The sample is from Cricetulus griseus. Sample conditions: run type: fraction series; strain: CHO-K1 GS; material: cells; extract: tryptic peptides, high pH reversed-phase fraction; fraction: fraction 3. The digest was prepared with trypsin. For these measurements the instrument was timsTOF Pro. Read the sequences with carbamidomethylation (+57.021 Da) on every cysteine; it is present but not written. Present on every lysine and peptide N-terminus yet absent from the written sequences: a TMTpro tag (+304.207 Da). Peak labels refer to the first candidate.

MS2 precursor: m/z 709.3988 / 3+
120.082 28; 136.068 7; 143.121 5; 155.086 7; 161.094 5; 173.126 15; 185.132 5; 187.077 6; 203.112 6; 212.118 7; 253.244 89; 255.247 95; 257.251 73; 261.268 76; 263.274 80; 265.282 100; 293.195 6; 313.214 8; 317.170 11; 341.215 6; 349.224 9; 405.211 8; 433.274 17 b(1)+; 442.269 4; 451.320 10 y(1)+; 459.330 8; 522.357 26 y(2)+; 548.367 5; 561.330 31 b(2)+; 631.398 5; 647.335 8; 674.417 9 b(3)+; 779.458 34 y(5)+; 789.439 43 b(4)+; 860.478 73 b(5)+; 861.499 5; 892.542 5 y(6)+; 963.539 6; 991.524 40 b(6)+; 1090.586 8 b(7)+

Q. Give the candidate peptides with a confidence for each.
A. QQIDAMVGSLAGEAK (99%)

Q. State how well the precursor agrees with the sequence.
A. Theoretical m/z 709.3972; mass error +2.2 ppm.

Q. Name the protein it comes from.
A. Transcription initiation factor TFIID subunit 5 (A0A8C2QEM4), residues 356 to 370; the same sequence is also encoded elsewhere (other genes: 3).

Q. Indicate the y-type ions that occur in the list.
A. y1, y2, y5 and y6.